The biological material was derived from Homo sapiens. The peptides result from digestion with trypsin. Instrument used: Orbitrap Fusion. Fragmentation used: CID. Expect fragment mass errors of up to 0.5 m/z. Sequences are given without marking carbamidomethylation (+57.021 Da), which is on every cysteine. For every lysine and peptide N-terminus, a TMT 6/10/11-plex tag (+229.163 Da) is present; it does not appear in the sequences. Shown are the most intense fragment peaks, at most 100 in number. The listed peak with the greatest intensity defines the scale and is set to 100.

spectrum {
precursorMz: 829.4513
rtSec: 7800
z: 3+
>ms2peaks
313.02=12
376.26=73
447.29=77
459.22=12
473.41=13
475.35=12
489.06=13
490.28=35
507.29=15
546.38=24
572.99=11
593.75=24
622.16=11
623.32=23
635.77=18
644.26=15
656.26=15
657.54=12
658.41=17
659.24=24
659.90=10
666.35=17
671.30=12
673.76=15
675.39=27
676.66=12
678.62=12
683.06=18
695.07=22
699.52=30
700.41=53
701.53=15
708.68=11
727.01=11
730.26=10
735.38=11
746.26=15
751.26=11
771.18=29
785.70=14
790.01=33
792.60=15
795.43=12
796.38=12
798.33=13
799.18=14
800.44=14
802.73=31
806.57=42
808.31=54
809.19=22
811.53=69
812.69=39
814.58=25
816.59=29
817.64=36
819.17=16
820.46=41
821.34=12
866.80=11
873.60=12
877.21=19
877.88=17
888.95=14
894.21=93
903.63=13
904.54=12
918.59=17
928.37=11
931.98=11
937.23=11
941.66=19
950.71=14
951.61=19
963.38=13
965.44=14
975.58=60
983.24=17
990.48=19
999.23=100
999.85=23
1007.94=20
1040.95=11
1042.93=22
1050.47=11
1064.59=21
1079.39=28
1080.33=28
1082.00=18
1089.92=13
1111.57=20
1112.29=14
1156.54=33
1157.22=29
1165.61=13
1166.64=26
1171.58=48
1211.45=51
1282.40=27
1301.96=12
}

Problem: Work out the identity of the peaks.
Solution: 490.28: y4 | 473.41: y8++ | 1171.58: y10 | 894.21: y13++ | 951.61: y14++ | 1007.94: y15++ | 1064.59: y16++ | 700.41: b4 | 658.41: b7++ | 941.66: b12++ | 999.23: b13++ | 1156.54: b16++ | 811.53: b5-H2O | 701.53: b4 isotope | 812.69: b5-H2O isotope

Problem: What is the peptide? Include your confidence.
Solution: ELLDEKEPEVLQDSLDR
Conf.: 99%
Competing matches: n/a